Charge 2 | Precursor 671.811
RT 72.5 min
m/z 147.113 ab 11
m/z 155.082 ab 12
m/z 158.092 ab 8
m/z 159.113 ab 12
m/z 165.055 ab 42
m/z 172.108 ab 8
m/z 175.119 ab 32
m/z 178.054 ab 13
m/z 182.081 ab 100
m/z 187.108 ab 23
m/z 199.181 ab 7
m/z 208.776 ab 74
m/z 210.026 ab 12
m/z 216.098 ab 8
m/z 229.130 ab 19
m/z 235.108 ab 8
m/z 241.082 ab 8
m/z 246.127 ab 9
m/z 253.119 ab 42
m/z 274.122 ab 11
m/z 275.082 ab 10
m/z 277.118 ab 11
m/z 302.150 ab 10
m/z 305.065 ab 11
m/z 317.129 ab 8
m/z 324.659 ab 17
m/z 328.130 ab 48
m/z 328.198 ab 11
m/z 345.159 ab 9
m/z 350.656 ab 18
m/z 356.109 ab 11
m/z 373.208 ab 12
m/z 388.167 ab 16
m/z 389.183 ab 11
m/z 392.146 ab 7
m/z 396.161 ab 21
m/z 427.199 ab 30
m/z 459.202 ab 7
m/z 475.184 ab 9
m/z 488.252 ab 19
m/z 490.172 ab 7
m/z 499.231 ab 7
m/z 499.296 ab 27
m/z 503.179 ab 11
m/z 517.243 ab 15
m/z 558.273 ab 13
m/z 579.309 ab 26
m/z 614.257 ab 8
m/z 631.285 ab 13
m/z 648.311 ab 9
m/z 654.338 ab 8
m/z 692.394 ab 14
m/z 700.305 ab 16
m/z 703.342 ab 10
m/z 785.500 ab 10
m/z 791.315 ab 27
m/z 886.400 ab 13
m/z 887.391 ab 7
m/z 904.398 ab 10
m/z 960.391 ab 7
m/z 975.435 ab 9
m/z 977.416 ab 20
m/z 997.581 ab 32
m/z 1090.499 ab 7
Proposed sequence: VSPGFSQNC(cam)LAY (firm)
Mods: carbamidomethylation on C9 | Calculated monoisotopic mass: 1341.6023 Da | Share of listed intensity explained: 31% | Species: Mus musculus | Peptide ends: one end was not made by the enzyme | Order not fixed by the main ion series: V1-S2, P3-F5, S6-Q7, N8-C9
Assignments: 159.113 = a2; 182.081 = y1; 187.108 = b2; 235.108 = y2-H2O; 253.119 = y2; 302.150 = int. PGF; 345.159 = int. C(cam)LA; 388.167 = int. NC(cam)L; 389.183 = int. SPGF; 459.202 = int. NC(cam)LA; 488.252 = b5; 490.172 = int. SQNC(cam); 517.243 = int. PGFSQ; 631.285 = int. PGFSQN; 703.342 = b7; 960.391 = b9-NH3; 977.416 = b9; 1090.499 = b10

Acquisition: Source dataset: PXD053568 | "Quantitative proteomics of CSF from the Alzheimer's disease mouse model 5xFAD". The sample was taken from Mus musculus. Protease used: trypsin. Mass spectrometer Q Exactive HF, fragmentation HCD.